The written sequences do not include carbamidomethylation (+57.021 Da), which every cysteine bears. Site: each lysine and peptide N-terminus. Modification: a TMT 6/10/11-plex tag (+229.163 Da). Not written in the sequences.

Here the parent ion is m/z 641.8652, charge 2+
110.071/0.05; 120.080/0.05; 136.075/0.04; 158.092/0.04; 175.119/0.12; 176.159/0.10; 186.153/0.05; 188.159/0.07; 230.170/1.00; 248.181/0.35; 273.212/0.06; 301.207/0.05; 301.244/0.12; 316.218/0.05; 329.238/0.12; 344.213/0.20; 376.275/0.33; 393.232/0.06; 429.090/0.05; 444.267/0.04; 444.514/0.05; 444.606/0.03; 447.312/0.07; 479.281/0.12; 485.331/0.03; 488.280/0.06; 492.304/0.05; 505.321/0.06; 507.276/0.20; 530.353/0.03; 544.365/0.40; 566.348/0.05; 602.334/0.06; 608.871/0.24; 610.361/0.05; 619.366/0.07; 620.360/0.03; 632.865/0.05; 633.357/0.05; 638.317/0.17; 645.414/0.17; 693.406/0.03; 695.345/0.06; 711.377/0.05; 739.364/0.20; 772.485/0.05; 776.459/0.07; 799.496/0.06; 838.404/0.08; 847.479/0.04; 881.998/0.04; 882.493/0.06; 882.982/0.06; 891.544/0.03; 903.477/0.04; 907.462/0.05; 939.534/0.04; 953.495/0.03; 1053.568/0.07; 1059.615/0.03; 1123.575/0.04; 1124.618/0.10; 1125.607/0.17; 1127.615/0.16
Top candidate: NYMTPAK (prob. 99%)
Modified residues: only the fixed ones | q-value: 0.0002 | Source protein: Leucine--tRNA ligase, cytoplasmic (Lars1, Q5PPJ6) | Protein positions: 917-923 | Protein's organism: Rattus norvegicus | Measured neutral mass: 1281.716 Da | Stretches of unproven order: none
Fragment ions:
136.075  immonium Y
230.170  whole tag
316.218  a1+
344.213  b1+
376.275  y1+
447.312  y2+
479.281  a2+
507.276  b2+
544.365  y3+
632.865  p-H2O++
633.357  p-NH3++
638.317  b3+
645.414  y4+
739.364  b4+
776.459  y5+
907.462  b6+

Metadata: Sample from Rattus norvegicus. The proteins had been digested by trypsin. Which instrument? LTQ Orbitrap Elite.